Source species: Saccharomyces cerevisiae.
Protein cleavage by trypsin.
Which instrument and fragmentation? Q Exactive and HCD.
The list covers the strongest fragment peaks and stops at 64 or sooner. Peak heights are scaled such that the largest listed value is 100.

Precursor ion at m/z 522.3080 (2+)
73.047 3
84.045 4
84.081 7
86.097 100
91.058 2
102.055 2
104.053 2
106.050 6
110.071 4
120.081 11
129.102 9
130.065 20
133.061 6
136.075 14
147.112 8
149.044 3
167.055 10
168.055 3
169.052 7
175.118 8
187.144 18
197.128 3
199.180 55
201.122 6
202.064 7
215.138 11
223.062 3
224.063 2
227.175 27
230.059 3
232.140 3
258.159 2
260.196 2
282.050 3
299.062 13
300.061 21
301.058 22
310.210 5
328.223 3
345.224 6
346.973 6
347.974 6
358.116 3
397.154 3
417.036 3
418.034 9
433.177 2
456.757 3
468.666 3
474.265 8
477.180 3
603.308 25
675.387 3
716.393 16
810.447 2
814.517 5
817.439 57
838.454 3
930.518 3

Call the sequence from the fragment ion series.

Converting the precursor at m/z 522.3080 (2+) to neutral mass gives 1042.601 Da.

y series from the C-terminal end, starting value H2O + H+ (19.018):
y1 175.118: +156.100 = R
y2 232.140: +57.022 = G
y3 345.224: +113.084 = L/I
y4 474.265: +129.041 = E
y5 603.308: +129.043 = E
y6 716.393: +113.085 = L/I
y7 817.439: +101.046 = T
y8 930.518: +113.079 = L/I
The gap from the last y ion to the whole peptide (MH+) is 113.09, which corresponds to L/I

b-ion series, N-terminus onward, starting at 1.007 (a proton):
b2 227.175: +226.168 = a mass that would fit L/I + L/I
b3 328.223: +101.048 = T

The matched peptide reads LLTLEEIGR and has a calculated mass of 1042.602 Da. The mass differences alone cannot distinguish L from I.

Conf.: near certain
Fragment ions: 84.05 immonium E-H2O, 86.10 immonium L/I, 102.06 immonium E, 175.12 y1, 187.14 int(LT-CO), 197.13 int(LT-H2O), 199.18 a2, 215.14 int(LT), 227.18 b2, 232.14 y2, 310.21 b3-H2O, 328.22 b3, 345.22 y3, 456.76 y8-H2O++, 474.27 y4, 603.31 y5, 716.39 y6, 817.44 y7, 930.52 y8